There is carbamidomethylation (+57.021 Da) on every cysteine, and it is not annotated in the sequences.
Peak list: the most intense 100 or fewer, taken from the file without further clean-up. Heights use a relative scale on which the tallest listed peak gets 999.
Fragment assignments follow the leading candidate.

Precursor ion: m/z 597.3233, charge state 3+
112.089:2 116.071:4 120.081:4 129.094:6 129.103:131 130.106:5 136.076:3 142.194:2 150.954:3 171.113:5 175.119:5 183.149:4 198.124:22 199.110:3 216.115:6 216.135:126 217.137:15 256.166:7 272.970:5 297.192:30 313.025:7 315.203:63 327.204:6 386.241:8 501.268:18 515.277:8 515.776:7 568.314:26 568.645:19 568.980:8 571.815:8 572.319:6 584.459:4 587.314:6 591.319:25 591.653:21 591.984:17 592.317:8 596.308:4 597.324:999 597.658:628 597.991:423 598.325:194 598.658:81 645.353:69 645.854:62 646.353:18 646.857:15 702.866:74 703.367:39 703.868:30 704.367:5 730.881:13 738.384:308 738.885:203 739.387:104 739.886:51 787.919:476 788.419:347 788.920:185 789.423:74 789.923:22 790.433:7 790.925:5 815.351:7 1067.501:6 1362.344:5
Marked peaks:
120.08: Imm-F
171.11: internal-VA
175.12: y1
198.12: b2-H2O
199.11: b2-NH3
216.14: b2
217.14: b2 iso1
297.19: b3-H2O
315.20: b3
386.24: b4
501.27: b5
515.28: y8^2+
515.78: y8^2+ iso1
568.31: y14^3+
568.65: y14^3+ iso1
568.98: y14^3+ iso2
571.82: y9^2+
572.32: y9^2+ iso1
591.32: precursor-H2O^3+
591.65: precursor-H2O^3+ iso1
591.98: precursor-H2O^3+ iso2
592.32: precursor-H2O^3+ iso3
597.32: precursor^3+
597.66: precursor^3+ iso1
597.99: precursor^3+ iso2
598.33: precursor^3+ iso3
645.35: y10^2+
645.85: y10^2+ iso1
646.35: y10^2+ iso2
646.86: y10^2+ iso3
702.87: y11^2+
703.37: y11^2+ iso1
703.87: y11^2+ iso2
704.37: y11^2+ iso3
738.38: y12^2+
738.89: y12^2+ iso1
739.39: y12^2+ iso2
739.89: y12^2+ iso3
787.92: y13^2+
788.42: y13^2+ iso1
788.92: y13^2+ iso2
789.42: y13^2+ iso3
Top candidate: SKVADFLMQGRVPWR, 99%
Mods: none
Elemental formula: C81H128N24O20S
Calculated monoisotopic mass: 1788.9457 Da
Explained intensity: 93%
Observed mass: 1788.948 Da

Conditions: Source species: Homo sapiens. Cleaved with trypsin. Fragmentation by HCD.